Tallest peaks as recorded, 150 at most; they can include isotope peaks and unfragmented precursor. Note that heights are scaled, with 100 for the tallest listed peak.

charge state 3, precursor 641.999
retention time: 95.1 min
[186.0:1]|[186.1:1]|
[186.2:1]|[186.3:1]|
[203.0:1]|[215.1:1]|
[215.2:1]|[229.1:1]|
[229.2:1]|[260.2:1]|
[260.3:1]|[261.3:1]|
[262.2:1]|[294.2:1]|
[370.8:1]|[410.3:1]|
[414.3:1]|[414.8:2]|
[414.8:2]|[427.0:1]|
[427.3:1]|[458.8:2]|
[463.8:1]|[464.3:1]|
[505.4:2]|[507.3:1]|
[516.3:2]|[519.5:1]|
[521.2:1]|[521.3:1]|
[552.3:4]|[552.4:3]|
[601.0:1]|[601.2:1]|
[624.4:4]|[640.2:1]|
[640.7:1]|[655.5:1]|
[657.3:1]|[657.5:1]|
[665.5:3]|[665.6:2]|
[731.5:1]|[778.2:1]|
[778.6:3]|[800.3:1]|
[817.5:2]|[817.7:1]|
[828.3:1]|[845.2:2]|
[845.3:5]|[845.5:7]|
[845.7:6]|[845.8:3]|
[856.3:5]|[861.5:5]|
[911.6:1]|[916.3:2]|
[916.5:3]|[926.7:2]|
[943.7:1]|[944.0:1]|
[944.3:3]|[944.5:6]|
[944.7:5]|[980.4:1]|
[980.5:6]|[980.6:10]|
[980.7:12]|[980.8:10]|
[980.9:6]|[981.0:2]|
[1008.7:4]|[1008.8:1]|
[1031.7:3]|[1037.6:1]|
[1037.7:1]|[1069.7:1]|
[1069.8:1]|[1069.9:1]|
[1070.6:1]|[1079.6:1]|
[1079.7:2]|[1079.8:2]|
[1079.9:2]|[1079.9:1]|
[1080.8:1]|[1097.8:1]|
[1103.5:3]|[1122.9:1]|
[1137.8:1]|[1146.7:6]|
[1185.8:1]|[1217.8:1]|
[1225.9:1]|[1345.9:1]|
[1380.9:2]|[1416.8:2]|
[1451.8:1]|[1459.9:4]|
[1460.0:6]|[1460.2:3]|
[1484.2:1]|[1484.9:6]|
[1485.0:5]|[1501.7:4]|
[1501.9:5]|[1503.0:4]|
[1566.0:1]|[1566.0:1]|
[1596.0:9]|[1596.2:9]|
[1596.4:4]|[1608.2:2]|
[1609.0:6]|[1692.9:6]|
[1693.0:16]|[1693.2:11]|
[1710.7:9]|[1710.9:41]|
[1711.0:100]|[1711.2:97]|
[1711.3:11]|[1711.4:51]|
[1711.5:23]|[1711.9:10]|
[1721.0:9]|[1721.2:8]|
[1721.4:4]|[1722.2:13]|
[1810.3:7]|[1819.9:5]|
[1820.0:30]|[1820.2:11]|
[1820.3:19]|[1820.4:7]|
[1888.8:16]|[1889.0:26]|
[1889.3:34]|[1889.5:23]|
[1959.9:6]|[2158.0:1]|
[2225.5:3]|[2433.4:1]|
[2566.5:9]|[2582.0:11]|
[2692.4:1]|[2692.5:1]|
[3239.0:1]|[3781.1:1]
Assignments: 552.3 is y4, 665.5 is y5 +L, 778.6 is y6 +L, 980.7 is y8 +SD, 1079.8 is y9 +V, 1345.9 is y11 +EH, 1596.0 is y13 +HI, 1711.0 is y14 +D, 856.3 is y14++, 1810.3 is y15 +V, 845.5 is b7, 944.5 is b8 +V, 1031.7 is b9 +S, 1146.7 is b10 +D, 1501.9 is b13 +LLE, 1693.0 is y14-H2O, 1484.9 is b13-NH3, 1503.0 is b13 isotope
Call: NVDHIEHVSDLLEYLK (highly likely)
Elemental formula: C86H134N22O28
Calculated monoisotopic mass: 1922.9738 Da
Explained intensity: 22%
Backbone bonds with an ion: 11 of 15
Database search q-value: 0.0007
Source protein: thioredoxin-dependent peroxiredoxin (TS59_0054, A0AAE2EJN1)
Observed mass: 1922.975 Da

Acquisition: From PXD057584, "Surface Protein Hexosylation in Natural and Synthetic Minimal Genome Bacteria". Organisms in this study: Mycoplasmoides genitalium G37 and Mycoplasma mycoides subsp. capri str. GM12. Sample details: strain: JCVI-Syn3A; material: membrane-enriched cell fraction; genotype: synthetic minimal genome; medium: SP4 medium with 3 mg/mL maltose; time: stationary phase; extract: trypsin/Lys-C digest, C18 cleanup. Proteolysis: trypsin. Source instrument: LTQ Orbitrap Velos Pro. Fragment masses are of low resolution, good to about 0.5 m/z.